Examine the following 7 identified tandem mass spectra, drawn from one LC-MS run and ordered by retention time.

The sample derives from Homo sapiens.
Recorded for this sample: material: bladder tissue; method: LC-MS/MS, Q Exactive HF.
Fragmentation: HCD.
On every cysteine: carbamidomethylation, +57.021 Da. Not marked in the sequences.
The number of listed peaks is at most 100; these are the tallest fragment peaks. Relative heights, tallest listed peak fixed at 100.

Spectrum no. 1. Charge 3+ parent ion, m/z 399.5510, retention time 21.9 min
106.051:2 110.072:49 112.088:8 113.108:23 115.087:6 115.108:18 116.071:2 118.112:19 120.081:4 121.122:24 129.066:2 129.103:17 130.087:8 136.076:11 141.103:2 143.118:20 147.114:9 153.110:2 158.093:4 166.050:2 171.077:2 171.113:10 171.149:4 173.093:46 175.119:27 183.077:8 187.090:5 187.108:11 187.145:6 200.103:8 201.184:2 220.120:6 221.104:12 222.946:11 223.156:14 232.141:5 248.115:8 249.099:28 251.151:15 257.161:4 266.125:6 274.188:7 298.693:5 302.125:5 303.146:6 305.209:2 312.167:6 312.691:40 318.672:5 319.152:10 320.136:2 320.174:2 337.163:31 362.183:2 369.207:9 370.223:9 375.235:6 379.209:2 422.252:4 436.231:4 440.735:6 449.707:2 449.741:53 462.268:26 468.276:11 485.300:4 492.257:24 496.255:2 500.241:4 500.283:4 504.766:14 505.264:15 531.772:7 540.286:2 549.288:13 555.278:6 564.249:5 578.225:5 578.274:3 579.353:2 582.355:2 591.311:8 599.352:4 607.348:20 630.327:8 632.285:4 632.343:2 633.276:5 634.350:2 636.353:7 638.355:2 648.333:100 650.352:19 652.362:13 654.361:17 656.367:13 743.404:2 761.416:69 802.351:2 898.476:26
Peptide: VAQHLGESTVR
Probability correct: 0.99
Monoisotopic mass: 1195.6309 Da
Intensity explained: 48%
Backbone bonds with an ion: 10 of 10
Precursor neutral mass: 1195.631 Da
Fragment assignments:
ion	m/z
y6	648.333
y7	761.416
y8²⁺	449.741
H immonium	110.072
int(AQH)	337.163
y1	175.119
y8	898.476
y4	462.268
a2	143.118
int(HL)	251.151
y9-H2O²⁺ isotope	505.264
y9-H2O²⁺	504.766
int(HL-CO)	223.156
y10²⁺	549.288
b2	171.113
y5	591.311
int(AQ)	200.103
R-NH3 immonium	112.088
y6-H2O	630.327
y2	274.188
y3	375.235
y8-H2O²⁺	440.735
int(QH)	266.125
b4	436.231
y2-NH3	257.161
y1-NH3	158.093
y7-H2O	743.404
int(QHL)	379.209
y10-H2O²⁺	540.286

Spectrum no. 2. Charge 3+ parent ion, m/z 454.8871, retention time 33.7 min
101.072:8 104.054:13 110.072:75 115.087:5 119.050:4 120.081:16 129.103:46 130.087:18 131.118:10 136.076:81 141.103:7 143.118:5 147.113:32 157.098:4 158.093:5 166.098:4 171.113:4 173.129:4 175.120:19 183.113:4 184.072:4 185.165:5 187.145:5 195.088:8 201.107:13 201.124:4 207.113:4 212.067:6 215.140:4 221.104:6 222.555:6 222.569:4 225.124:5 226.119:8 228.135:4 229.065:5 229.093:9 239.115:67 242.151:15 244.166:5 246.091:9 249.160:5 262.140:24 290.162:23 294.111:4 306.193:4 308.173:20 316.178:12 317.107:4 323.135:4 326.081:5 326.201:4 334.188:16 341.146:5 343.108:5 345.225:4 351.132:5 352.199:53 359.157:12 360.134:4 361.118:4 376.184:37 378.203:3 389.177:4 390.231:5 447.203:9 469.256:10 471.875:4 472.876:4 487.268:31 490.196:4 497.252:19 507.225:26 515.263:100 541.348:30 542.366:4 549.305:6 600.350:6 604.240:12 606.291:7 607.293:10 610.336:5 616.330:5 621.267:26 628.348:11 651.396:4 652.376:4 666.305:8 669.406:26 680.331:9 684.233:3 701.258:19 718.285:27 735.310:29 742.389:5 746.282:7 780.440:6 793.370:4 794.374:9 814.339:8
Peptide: HTIYINNMNDK
Probability correct: 0.99
Monoisotopic mass: 1361.6398 Da
Intensity explained: 62%
Backbone bonds with an ion: 9 of 10
Precursor neutral mass: 1361.639 Da
Fragment assignments:
ion	m/z
b4	515.263
Y immonium	136.076
H immonium	110.072
b2	239.115
b3	352.199
y1-H2O	129.103
y3	376.184
y1	147.113
a4	487.268
y6	735.310
y6-NH3	718.285
y5	621.267
y4	507.225
y2	262.140
b4-H2O	497.252
y1-NH3	130.087
b3-H2O	334.188
M immonium	104.054
y3-NH3	359.157
y5-NH3	604.240
b5	628.348
int(NN)	229.093
int(NM)	246.091
b2-H2O	221.104
a5	600.350
b6	742.389
b5-H2O	610.336
int(TI-CO)	187.145
int(TI)	215.140
int(NNM)	360.134
y4-NH3	490.196
int(IN)	228.135
int(MND)	361.118
int(TIY)	378.203

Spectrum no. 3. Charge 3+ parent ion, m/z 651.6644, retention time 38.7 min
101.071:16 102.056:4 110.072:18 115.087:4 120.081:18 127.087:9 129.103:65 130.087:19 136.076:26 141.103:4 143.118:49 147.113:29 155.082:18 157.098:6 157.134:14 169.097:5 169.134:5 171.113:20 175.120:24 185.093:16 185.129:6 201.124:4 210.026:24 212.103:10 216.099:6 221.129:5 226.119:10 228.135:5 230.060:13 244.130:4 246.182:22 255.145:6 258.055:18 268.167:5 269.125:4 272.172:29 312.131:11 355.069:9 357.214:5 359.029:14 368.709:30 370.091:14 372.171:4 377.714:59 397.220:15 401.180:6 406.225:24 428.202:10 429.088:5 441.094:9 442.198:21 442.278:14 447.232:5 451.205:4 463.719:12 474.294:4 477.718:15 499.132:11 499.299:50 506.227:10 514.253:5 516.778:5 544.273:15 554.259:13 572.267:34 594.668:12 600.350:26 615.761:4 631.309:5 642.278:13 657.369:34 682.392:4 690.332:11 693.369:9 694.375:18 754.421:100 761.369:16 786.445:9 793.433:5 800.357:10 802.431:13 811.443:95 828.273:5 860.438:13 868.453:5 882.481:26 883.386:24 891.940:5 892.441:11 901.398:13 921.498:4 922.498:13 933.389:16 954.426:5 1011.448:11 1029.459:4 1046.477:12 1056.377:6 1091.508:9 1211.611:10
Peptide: AVPSSGSGVGGGGTAGPGTGGLPR
Probability correct: 0.99
Monoisotopic mass: 1951.9712 Da
Intensity explained: 50%
Backbone bonds with an ion: 12 of 23
Precursor neutral mass: 1951.971 Da
Fragment assignments:
ion	m/z
y8	754.421
y9	811.443
int(GV-CO)	129.103
y8²⁺	377.714
y5	499.299
a2	143.118
y7	657.369
y8-H2O²⁺	368.709
y2	272.172
y6	600.350
y10	882.481
y9²⁺	406.225
y1	175.120
b2	171.113
int(GP)	155.082
int(PS)	185.093
y9-H2O²⁺	397.220
y4	442.278
int(AGP)	226.119
y15	1211.611
int(GPG)	212.103
int(GP-CO)	127.087
y2-NH3	255.145
int(GV)	157.098
int(GGT)	216.099
y9-H2O	793.433
y22²⁺	891.940
int(GGL)	228.135
b3	268.167
int(SGV)	244.130

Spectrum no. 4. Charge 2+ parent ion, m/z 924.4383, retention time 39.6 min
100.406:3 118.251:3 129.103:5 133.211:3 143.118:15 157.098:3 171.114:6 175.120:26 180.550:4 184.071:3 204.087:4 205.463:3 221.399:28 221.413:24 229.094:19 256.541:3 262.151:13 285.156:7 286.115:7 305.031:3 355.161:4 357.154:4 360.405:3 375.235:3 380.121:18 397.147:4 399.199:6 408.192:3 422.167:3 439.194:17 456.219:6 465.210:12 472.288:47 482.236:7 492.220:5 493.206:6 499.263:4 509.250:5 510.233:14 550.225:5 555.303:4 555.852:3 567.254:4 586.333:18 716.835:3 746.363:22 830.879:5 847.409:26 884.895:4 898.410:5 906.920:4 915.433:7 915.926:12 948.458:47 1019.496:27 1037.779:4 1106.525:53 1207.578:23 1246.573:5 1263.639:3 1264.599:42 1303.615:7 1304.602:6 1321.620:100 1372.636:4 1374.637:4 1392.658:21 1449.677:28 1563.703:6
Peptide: GLNNGAGGTSATTCNPLSR
Probability correct: 0.99
Monoisotopic mass: 1846.8592 Da
Intensity explained: 76%
Backbone bonds with an ion: 17 of 18
Precursor neutral mass: 1846.862 Da
Fragment assignments:
ion	m/z
y13	1321.620
y10	1106.525
y8	948.458
y4	472.288
y12	1264.599
y15	1449.677
y9	1019.496
y7	847.409
y1	175.120
y11	1207.578
y6	746.363
y14	1392.658
int(NN)	229.094
y5	586.333
b5-NH3	439.194
a2	143.118
b6-NH3	510.233
y2	262.151
precursor-NH3²⁺	915.926
precursor-H2O²⁺	915.433
b3	285.156
int(NNG)	286.115
y13-H2O	1303.615
b2	171.114
y13-NH3	1304.602
b5	456.219
b4	399.199
y17-NH3²⁺	830.879
b6-H2O	509.250
b7-NH3	567.254
y14-H2O	1374.637
int(NNGA)	357.154
y3	375.235
y15-NH3²⁺	716.835

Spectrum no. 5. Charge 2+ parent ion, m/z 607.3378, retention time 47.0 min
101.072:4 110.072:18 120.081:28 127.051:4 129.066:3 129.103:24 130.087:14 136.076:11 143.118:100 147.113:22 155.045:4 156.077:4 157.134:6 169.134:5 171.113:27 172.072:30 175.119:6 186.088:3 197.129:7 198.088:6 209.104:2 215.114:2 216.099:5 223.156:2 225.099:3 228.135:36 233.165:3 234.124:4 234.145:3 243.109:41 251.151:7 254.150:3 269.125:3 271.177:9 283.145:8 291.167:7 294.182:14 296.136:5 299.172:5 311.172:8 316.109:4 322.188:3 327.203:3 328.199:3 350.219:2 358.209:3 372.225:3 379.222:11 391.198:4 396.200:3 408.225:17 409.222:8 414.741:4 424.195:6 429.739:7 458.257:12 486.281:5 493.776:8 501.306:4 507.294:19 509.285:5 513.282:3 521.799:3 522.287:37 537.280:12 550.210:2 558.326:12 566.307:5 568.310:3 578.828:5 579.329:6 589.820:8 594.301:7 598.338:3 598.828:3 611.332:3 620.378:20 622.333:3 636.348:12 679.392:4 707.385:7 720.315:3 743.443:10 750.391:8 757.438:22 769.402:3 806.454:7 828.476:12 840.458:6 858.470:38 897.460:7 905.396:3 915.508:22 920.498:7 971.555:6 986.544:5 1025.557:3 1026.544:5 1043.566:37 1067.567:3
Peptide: GIGASAHLVNFK
Probability correct: 0.99
Monoisotopic mass: 1212.6615 Da
Intensity explained: 65%
Backbone bonds with an ion: 11 of 11
Precursor neutral mass: 1212.661 Da
Fragment assignments:
ion	m/z
a2	143.118
y10²⁺	522.287
y10	1043.566
b3	228.135
F immonium	120.081
b2	171.113
y1-H2O	129.103
y1	147.113
y8	915.508
y6	757.438
y5	620.378
y4	507.294
H immonium	110.072
y3	408.225
y2	294.182
y1-NH3	130.087
y8²⁺	458.257
y7	828.476
y6²⁺	379.222
a4	271.177
y9²⁺	493.776
int(SAHL)	409.222
int(HL)	251.151
b8	707.385
b10	920.498
b7	594.301
b9	806.454
int(GAS-H2O)	198.088
y11²⁺ isotope	579.329
y9	986.544
int(GAS)	216.099
b4	299.172
y11²⁺	578.828
a7	566.307
int(SAH)	296.136
y10-NH3	1026.544
y3-NH3	391.198
a8	679.392
y7²⁺	414.741
int(GA-CO)	101.072
y10-H2O²⁺	513.282
b11	1067.567
int(GA)	129.066
int(LVN)	327.203
y10-H2O	1025.557
precursor-H2O²⁺	598.338
precursor-NH3²⁺	598.828
int(AHL)	322.188
int(AH)	209.104
int(HL-CO)	223.156
int(HLV)	350.219

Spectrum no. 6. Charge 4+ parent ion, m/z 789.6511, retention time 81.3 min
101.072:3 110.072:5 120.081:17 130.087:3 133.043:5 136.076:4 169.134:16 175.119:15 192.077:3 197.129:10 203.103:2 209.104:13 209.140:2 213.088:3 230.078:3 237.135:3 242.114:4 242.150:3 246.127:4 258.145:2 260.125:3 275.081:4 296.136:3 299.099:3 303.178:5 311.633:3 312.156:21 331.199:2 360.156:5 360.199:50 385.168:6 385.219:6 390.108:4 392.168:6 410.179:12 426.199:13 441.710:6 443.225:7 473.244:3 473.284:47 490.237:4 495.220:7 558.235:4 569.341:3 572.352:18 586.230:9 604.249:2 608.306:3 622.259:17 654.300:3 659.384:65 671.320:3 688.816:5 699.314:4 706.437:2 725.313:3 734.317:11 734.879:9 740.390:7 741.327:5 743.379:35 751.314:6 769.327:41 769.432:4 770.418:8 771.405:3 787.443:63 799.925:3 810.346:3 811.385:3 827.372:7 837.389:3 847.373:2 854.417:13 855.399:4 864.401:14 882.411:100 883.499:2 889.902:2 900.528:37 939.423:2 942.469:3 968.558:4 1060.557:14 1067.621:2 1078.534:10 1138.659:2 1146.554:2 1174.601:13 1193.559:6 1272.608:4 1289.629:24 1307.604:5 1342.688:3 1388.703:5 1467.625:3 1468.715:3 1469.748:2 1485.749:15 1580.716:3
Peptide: (ac)-RRYDRAHSNPDFLPVDNCLQSVLGQR
Probability correct: 0.90
Monoisotopic mass: 3154.5479 Da
Intensity explained: 61%
Backbone bonds with an ion: 14 of 25
Precursor neutral mass: 3154.575 Da
Fragment assignments:
ion	m/z
y6	659.384
y7	787.443
y3	360.199
y4	473.284
y8	900.528
y13²⁺	743.379
y11	1289.629
int(PVD)	312.156
y5	572.352
F immonium	120.081
int(PV-CO)	169.134
y13	1485.749
y1	175.119
y9	1060.557
int(AH)	209.104
int(PVDN)	426.199
y10	1174.601
int(AHSN)	410.179
int(PV)	197.129
int(PVDNC)	586.230
y7-NH3	770.418
y7-H2O²⁺	385.219
H immonium	110.072
y2	303.178
y12	1388.703
C(cam) immonium	133.043
int(PDF)	360.156
int(PVDNCL)	699.314
int(DNC)	390.108
Y immonium	136.076
int(NC)	275.081
y11-NH3	1272.608
y7-H2O	769.432
int(AHS)	296.136
y13-NH3	1468.715
b5-H2O	771.405
int(LQ)	242.150
y14²⁺	799.925
int(DN)	230.078
int(PDFL)	473.244
int(PD)	213.088
Q immonium	101.072
y8-NH3	883.499

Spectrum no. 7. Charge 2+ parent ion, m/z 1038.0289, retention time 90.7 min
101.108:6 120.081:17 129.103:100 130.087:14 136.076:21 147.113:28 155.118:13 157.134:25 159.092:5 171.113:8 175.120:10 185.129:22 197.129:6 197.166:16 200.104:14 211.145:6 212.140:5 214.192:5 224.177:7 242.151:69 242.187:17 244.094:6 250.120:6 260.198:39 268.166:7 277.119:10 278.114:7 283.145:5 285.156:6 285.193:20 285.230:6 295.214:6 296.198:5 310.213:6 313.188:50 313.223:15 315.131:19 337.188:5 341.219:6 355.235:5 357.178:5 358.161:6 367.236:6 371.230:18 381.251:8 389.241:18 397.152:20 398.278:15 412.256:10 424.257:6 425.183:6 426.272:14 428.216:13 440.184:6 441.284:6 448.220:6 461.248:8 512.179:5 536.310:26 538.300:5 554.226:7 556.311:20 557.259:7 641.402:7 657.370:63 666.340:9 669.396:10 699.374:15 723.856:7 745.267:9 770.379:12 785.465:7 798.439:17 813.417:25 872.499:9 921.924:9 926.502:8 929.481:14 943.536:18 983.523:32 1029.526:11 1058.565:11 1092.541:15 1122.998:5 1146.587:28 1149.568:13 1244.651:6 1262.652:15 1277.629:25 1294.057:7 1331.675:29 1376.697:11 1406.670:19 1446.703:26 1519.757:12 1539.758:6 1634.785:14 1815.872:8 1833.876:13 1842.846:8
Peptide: KIAQDLEMYGINYFEIK
Probability correct: 0.99
Monoisotopic mass: 2074.0445 Da
Intensity explained: 65%
Backbone bonds with an ion: 15 of 16
Precursor neutral mass: 2074.043 Da
Fragment assignments:
ion	m/z
y1-H2O	129.103
int(IAQ)	313.188
y2	260.198
y8	983.523
y9	1146.587
y1	147.113
y4	536.310
int(IA-CO)	157.134
y6	813.417
y10	1277.629
int(IA)	185.129
Y immonium	136.076
b5	556.311
int(AQD)	315.131
y11	1406.670
y3	389.241
y3-H2O	371.230
b7	798.439
F immonium	120.081
b2	242.187
b11	1262.652
b9	1092.541
b3	313.223
y5	699.374
y13	1634.785
b8	929.481
y1-NH3	130.087
int(AQ)	200.104
y15	1833.876
int(IAQD)	428.216
b10	1149.568
b13²⁺	770.379
y12	1519.757
b12	1376.697
precursor-NH3²⁺	1029.526
int(FE)	277.119
b6	669.396
y7	926.502
b15	1815.872
int(GI)	171.113
b2-H2O	224.177
a6	641.402
int(NY)	278.114
int(NYFE)	554.226
int(YGIN)	448.220
a1	101.108
int(NY-CO)	250.120
int(YFE)	440.184
b4-NH3	424.257
int(NYF)	425.183
b3-H2O	295.214
b13	1539.758
b4	441.284
a3	285.230
int(QD)	244.094
int(DLE)	358.161
int(GIN)	285.156
int(QDL)	357.178
a2	214.192
b3-NH3	296.198
b5-H2O	538.300